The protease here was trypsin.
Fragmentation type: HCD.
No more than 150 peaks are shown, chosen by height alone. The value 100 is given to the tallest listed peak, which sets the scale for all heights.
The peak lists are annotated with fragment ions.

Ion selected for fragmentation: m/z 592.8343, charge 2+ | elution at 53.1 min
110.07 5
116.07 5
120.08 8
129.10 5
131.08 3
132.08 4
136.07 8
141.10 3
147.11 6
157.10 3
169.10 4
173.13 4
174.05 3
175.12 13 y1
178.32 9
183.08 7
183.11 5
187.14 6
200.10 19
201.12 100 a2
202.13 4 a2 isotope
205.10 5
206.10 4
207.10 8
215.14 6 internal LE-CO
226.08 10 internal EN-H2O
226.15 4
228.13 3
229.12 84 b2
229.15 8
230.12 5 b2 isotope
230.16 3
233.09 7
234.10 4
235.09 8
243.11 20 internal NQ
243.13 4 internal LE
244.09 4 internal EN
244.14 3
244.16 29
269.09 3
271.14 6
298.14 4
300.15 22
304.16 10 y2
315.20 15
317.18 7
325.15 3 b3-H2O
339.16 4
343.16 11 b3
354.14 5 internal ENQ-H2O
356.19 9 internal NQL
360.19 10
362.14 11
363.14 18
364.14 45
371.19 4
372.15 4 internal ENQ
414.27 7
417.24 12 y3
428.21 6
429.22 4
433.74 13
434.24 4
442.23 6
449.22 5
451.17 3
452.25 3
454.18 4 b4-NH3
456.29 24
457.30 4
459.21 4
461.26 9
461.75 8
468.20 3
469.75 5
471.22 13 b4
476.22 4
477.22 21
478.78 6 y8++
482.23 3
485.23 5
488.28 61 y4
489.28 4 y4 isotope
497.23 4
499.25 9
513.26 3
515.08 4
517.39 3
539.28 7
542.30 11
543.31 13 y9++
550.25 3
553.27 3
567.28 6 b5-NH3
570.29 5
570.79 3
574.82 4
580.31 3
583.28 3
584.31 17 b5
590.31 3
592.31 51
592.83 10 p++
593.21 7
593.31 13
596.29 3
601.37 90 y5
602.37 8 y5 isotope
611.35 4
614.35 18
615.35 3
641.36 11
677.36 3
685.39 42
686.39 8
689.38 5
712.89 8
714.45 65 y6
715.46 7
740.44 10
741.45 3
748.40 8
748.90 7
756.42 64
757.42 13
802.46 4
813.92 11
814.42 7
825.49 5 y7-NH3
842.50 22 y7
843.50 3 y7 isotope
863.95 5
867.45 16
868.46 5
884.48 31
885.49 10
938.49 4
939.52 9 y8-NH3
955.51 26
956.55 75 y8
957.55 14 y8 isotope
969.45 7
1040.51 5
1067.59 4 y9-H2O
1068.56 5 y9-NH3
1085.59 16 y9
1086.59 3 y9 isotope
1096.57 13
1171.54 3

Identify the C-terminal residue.
Arginine (R).

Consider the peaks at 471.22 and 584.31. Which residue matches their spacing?
The gap equals 113.09 and corresponds to leucine or isoleucine (L/I), which has a residue mass of 113.08.

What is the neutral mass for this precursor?
1183.654 Da [(m/z − 1.00728) × 2].

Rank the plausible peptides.
VENQLIALER
Match confidence: almost certain, 99%
Not ruled out: none
Further peaks fit a co-eluting peptide: DLAQAAAEVAPK, 2+, precursor 592.32. Ions: y1 147.11, y2 244.16, b3 300.15, y3 315.20, y4 414.27, b4 428.21, b5 499.25, b6 570.29, y6 614.35, y7 685.39, y8 756.42, y9 884.48, y10 955.51